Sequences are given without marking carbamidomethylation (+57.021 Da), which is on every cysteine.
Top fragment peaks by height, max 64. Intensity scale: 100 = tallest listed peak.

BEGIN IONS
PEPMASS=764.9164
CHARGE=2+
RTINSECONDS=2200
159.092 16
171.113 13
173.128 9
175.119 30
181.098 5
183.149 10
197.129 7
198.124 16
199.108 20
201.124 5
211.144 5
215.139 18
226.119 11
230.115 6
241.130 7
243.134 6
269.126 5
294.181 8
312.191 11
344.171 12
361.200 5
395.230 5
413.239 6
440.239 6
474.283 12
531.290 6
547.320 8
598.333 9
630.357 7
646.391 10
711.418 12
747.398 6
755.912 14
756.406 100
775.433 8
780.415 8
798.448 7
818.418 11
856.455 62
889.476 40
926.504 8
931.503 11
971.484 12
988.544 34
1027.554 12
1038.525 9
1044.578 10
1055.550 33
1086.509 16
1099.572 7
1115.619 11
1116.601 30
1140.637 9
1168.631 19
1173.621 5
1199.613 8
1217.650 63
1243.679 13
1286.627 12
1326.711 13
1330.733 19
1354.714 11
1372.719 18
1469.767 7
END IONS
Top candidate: REQALLSQELWR (0.99)
Mods: none
Molecular formula: C67H109N21O20
Theoretical neutral mass: 1527.8158 Da
Explained intensity: 47%
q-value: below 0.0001
Protein match: Hydroxyproline dehydrogenase (Prodh2, Q8VCZ9)
Location: 438-449
Taxon: Mus musculus
Observed mass: 1527.818 Da
Annotated peaks: {"756.406": "parent-NH3^2", "1055.550": "b9", "175.119": "y1", "1168.631": "b10", "1372.719": "y11", "215.139": "EL-CO internal", "159.092": "W immonium", "755.912": "parent-H2O^2", "1326.711": "a11", "1243.679": "y10", "474.283": "y3", "1027.554": "y8-NH3", "711.418": "b6", "344.171": "y2-NH3", "1354.714": "b11", "931.503": "y7", "1115.619": "y9", "818.418": "y6", "1044.578": "y8", "1038.525": "b9-NH3", "598.333": "b5", "1140.637": "a10", "173.128": "LS-CO internal", "926.504": "b8", "798.448": "b7", "243.134": "EL internal", "269.126": "b2-NH3", "201.124": "LS internal", "361.200": "y2"}

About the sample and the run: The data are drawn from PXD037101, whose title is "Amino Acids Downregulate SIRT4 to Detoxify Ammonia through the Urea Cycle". The analysed material came from Mus musculus. enzyme=trypsin. Run on Orbitrap Fusion Lumos, fragmented with HCD.